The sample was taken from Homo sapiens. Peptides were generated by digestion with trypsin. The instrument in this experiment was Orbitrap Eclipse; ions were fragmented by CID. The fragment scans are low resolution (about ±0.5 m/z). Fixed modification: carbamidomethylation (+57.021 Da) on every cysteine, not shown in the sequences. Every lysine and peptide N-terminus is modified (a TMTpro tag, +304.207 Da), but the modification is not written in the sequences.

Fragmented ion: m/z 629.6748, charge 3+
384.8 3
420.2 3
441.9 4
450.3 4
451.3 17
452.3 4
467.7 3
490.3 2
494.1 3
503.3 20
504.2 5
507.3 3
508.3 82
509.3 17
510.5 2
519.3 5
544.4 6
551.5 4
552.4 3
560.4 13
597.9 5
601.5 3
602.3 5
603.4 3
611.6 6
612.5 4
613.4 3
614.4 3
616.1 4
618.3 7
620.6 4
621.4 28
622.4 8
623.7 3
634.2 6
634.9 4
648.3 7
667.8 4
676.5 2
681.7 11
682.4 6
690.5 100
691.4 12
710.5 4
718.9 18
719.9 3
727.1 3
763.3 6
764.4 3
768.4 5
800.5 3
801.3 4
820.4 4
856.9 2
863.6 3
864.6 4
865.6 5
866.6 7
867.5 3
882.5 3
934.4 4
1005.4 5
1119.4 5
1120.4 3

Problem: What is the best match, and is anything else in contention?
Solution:
  DVEDGNANFLGK, near certain, 99%

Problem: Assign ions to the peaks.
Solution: {"451.3": "y1", "508.3": "y2", "621.4": "y3", "768.4": "y4", "882.5": "y5", "420.2": "b1", "519.3": "b2", "648.3": "b3", "763.3": "b4", "820.4": "b5", "934.4": "b6", "1005.4": "b7", "503.3": "b7^2", "1119.4": "b8", "560.4": "b8^2", "690.5": "b10^2", "718.9": "b11^2", "490.3": "y2-H2O", "681.7": "b10-H2O^2 or b10-NH3^2", "452.3": "y1 13C", "509.3": "y2 13C", "622.4": "y3 13C", "764.4": "b4 13C", "1120.4": "b8 13C"}

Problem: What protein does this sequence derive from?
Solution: Guanylate cyclase soluble subunit alpha-1 (GUCY1A1, Q02108), residues 674 to 685.